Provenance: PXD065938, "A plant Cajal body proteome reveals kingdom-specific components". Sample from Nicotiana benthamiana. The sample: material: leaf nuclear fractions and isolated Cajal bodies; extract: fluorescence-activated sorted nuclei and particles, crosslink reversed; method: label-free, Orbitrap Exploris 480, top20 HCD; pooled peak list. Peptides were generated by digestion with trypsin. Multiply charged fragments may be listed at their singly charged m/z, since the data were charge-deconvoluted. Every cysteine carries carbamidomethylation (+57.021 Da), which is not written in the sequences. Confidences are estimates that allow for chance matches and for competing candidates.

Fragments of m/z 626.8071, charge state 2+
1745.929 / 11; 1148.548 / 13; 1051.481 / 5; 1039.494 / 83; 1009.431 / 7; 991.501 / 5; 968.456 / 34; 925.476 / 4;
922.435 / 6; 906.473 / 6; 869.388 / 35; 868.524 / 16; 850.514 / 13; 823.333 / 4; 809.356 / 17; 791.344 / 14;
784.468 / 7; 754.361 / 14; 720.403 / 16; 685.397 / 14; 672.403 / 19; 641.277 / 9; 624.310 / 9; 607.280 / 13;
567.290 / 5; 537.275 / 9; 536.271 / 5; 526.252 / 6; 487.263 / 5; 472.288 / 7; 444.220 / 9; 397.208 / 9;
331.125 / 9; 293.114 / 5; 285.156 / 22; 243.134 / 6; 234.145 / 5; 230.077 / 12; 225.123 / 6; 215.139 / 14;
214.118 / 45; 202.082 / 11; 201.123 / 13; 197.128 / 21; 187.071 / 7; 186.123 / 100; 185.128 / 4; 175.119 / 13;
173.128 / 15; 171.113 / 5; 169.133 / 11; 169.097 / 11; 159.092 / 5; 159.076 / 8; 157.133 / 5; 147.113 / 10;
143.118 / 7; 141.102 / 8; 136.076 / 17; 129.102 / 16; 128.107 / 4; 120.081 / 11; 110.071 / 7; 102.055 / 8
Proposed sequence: NVAVDLDEYSK 99%
PTMs: none; Chemical formula: C54H85N13O21; Precursor error: +1.1 ppm; Matched intensity: 49%; Precursor neutral mass: 1251.600 Da; Residues the ladder does not order: N1-V2
Peak identities: 147.113 (y1) | 234.145 (y2) | 397.208 (y3) | 526.252 (y4) | 641.277 (y5) | 754.361 (y6) | 869.388 (y7) | 968.456 (y8) | 1039.494 (y9) | 214.118 (b2) | 285.156 (b3) | 129.102 (y1-H2O) | 186.123 (a2) | 143.118 (internal-VA-CO) | 171.113 (internal-VA) | 293.114 (internal-EY) | 102.055 (imm E) | 136.076 (imm Y)